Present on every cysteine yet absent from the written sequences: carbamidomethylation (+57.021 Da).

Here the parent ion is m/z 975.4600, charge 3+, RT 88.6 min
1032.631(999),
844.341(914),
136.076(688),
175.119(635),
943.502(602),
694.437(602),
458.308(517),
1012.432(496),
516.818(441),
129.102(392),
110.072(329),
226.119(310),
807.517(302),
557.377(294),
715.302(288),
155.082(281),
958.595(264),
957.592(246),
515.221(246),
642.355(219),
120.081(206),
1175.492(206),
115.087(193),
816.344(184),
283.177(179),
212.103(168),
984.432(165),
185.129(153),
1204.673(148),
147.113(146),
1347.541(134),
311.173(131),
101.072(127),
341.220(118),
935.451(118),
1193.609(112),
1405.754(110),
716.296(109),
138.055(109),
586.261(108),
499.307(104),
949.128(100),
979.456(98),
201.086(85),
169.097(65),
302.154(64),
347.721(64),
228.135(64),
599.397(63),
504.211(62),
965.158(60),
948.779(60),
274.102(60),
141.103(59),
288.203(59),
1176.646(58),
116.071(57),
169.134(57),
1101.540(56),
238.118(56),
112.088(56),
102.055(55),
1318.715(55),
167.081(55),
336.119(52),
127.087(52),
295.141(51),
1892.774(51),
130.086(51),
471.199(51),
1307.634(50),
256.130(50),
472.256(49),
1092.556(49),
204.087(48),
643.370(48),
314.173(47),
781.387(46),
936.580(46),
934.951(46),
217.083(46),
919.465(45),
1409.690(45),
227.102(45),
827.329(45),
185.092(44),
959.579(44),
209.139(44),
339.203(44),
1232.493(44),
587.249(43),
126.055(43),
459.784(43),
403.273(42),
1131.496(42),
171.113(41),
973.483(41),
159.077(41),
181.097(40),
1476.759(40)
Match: RNEDAEEPAYGDTASNGDPQIHVGLLR 99%
Mods: none; Calculated mass: 2923.3696 Da; Mass error: -3.9 ppm; Cleavages seen: 18 of 26; Protein's organism: Homo sapiens; Stretches of unproven order: R1-D4, G11-D12, T13-A14, G17-D18, P19-Q20, G24-L25
Interpreted peaks: 175.119: y1 +R | 288.203: y2 +L | 458.308: y4 +GL | 557.377: y5 +V | 694.437: y6 +H | 347.721: y6++ | 807.517: y7 +I | 1032.631: y9 +PQ | 516.818: y9++ | 1204.673: y11 +GD | 1318.715: y12 +N | 1405.754: y13 +S | 515.221: b4 | 586.261: b5 +A | 715.302: b6 +E | 844.341: b7 +E | 471.199: b8++ +P | 1012.432: b9 +A | 1175.492: b10 +Y | 1347.541: b12 +GD | 1892.774: b18 | 339.203: y6-NH3++ | 459.784: y8-NH3++ | 716.296: b13-NH3++ | 816.344: a7 | 984.432: a9 | 141.103: int(PA-CO) | 159.077: int(AS) | 169.097: int(PA) | 171.113: int(GL) | 201.086: int(AE) | 217.083: int(DT) | 226.119: int(PQ) | 227.102: int(EP) | 274.102: int(GDT) | 336.119: int(YGD) | 504.211: int(PAYGD) | 101.072: Q immonium | 102.055: E immonium | 110.072: H immonium | 112.088: R-NH3 immonium | 136.076: Y immonium

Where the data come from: Source organism: Homo sapiens. The sample: strain: ZR-75-1; material: cultured breast cancer cells; health: breast carcinoma cell line; method: label-free LC-MS/MS, Q Exactive. Peptides were produced with trypsin as the protease. Spectra were acquired by HCD fragmentation.